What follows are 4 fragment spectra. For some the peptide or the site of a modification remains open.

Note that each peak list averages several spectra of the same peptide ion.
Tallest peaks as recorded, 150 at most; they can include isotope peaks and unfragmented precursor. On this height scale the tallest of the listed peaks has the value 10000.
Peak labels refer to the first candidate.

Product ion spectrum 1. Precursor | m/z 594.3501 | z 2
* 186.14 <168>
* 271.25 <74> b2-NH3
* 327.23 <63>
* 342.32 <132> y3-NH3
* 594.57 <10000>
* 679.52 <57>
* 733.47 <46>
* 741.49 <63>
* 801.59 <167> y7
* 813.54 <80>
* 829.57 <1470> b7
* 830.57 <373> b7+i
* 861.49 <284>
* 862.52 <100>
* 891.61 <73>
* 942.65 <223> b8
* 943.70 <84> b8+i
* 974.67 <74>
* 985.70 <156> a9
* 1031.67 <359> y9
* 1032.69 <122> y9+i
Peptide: RMVTIIDLAR - 90%
Intensity explained: 22%

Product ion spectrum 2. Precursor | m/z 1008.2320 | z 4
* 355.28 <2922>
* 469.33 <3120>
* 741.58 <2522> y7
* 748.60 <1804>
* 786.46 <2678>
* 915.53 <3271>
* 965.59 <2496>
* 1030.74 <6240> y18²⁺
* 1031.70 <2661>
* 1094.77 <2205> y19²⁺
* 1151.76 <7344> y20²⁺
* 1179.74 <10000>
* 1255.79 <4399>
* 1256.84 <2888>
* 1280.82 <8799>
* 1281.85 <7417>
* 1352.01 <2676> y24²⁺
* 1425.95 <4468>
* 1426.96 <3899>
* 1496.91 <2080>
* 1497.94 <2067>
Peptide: TYLFSYSSSYESLSLNQLTTM[Oxidation]FDLSEQHAHSIVSK - 60%; else other - 40%

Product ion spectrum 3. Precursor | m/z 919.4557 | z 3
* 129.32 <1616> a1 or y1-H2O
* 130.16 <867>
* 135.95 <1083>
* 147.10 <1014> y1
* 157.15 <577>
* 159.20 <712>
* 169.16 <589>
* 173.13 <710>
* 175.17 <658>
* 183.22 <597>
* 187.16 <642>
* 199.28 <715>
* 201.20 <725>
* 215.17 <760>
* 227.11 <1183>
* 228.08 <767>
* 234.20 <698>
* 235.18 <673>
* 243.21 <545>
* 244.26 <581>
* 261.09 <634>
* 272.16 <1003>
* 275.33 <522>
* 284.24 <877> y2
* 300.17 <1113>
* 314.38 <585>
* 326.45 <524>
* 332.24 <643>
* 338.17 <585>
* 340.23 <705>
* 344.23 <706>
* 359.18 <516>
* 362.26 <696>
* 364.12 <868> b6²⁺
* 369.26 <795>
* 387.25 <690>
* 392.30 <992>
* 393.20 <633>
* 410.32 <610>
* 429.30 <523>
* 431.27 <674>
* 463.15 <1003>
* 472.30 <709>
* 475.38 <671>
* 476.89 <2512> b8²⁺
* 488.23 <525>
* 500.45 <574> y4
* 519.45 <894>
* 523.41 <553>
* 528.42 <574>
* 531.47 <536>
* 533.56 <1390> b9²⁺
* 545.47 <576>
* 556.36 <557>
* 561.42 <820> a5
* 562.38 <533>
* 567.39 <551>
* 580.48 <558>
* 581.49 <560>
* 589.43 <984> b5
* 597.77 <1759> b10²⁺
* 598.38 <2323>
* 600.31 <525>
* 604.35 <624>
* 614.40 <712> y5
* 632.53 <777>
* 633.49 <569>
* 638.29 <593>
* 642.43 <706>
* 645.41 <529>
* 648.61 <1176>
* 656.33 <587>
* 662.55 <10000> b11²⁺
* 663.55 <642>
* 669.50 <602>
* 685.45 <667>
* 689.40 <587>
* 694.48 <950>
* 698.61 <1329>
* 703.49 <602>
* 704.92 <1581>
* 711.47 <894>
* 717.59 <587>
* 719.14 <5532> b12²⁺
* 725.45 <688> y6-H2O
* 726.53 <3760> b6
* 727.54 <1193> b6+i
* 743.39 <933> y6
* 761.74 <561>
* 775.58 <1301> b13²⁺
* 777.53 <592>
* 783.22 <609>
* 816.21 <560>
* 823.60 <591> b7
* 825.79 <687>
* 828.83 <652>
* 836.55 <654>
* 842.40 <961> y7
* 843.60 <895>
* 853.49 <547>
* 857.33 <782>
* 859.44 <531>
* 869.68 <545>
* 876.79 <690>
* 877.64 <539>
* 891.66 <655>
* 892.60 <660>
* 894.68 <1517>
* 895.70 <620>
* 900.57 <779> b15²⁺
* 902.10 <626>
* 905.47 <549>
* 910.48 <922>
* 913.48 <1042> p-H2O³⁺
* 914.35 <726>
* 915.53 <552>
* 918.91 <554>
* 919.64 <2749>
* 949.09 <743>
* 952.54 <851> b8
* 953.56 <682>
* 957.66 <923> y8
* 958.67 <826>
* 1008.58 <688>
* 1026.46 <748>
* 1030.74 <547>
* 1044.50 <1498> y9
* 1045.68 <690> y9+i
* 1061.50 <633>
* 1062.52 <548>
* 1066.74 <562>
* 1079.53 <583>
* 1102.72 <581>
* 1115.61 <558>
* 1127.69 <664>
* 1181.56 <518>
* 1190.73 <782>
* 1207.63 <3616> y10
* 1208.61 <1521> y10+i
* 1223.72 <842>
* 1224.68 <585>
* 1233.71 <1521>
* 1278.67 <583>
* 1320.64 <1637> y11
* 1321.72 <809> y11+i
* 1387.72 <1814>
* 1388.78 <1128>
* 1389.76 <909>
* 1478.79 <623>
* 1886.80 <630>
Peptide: RLTAFHPEIEELIYSDVENSEHK - 99%
Intensity explained: 37%
Source protein: Sucrose synthase 1 (SH-1, P04712)

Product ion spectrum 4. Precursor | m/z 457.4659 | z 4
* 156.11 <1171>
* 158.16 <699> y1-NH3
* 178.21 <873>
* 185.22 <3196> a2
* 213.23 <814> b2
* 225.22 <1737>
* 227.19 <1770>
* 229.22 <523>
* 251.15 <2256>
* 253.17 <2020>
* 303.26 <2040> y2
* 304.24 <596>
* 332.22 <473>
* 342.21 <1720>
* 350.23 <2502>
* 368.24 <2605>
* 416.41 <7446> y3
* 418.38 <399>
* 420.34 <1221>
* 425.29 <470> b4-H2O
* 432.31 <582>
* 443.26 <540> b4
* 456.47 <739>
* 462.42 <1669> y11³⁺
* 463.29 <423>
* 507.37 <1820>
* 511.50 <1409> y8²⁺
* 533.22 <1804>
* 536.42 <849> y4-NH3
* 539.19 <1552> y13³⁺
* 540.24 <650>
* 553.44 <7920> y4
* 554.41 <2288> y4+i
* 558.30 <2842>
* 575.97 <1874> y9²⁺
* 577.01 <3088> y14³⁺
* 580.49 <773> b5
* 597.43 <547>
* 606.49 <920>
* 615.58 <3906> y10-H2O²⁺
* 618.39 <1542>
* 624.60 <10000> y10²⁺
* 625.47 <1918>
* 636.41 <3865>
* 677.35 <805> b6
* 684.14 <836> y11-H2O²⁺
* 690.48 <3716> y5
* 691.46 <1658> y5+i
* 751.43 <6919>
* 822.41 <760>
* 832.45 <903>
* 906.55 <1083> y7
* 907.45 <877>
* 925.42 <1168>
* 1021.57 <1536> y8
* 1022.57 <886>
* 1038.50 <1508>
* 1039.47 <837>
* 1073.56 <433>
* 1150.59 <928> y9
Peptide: VLDDHPEDTDHHLQR - 99%
Intensity explained: 54%

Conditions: The sample material stems from Zea mays. Precursor fragmentation: HCD. Fragments were measured at unit resolution, so match them within 0.5 m/z.